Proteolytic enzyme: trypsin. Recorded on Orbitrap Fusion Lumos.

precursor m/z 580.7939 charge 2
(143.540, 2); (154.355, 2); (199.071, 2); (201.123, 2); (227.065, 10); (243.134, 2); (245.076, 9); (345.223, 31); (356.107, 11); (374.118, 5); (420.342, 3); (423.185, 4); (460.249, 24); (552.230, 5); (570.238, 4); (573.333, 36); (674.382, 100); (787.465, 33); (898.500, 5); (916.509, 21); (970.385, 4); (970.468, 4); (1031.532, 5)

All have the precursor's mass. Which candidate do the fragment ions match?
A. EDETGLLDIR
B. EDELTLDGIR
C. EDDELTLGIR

B

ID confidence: 0.99
Assignments: 674.382 [y6], 573.333 [y5], 787.465 [y7], 345.223 [y3], 460.249 [y4], 916.509 [y8], 356.107 [b3-H2O], 227.065 [b2-H2O], 245.076 [b2], 1031.532 [y9], 898.500 [y8-H2O], 374.118 [b3], 570.238 [b5-H2O], 243.134 [int EL]